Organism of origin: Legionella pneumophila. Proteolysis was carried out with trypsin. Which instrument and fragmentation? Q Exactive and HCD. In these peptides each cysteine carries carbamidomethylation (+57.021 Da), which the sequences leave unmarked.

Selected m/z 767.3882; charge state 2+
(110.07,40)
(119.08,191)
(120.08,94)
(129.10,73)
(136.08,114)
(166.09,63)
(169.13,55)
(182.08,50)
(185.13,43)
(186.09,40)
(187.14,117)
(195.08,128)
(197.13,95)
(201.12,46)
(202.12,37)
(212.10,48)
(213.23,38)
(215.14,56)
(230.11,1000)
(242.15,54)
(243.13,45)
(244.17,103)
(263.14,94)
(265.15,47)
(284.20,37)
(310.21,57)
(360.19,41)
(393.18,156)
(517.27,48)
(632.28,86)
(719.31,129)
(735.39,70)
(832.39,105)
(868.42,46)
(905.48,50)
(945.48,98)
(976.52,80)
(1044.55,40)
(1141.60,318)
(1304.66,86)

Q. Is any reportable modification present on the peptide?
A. None to report.

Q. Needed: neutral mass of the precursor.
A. 1532.762 Da, found by subtracting 1.00728 from the m/z and multiplying the difference by 2.

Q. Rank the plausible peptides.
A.
1) TQYPVIISHSGNAF	99%

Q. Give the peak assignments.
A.
* 110.07 = immonium H
* 120.08 = immonium F
* 136.08 = immonium Y
* 166.09 = y1
* 169.13 = PV-CO internal
* 186.09 = NA internal
* 197.13 = PV internal
* 201.12 = IS internal
* 202.12 = a2
* 212.10 = b2-H2O
* 230.11 = b2
* 310.21 = PVI internal
* 360.19 = YPV internal
* 393.18 = b3
* 632.28 = y6
* 719.31 = y7
* 832.39 = y8
* 945.48 = y9
* 1044.55 = y10
* 1141.60 = y11
* 1304.66 = y12

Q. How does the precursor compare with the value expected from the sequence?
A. We calculate m/z 767.3884, so the error is -0.3 ppm.

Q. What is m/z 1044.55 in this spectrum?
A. It is y10 at m/z 1044.55: the last 10 residues (VIISHSGNAF), charge 1+.

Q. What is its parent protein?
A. Outer membrane beta-barrel protein (JBK99_05200, A0AAN5TAN8), residues 85 to 98; the same sequence is also encoded elsewhere (other genes: 5).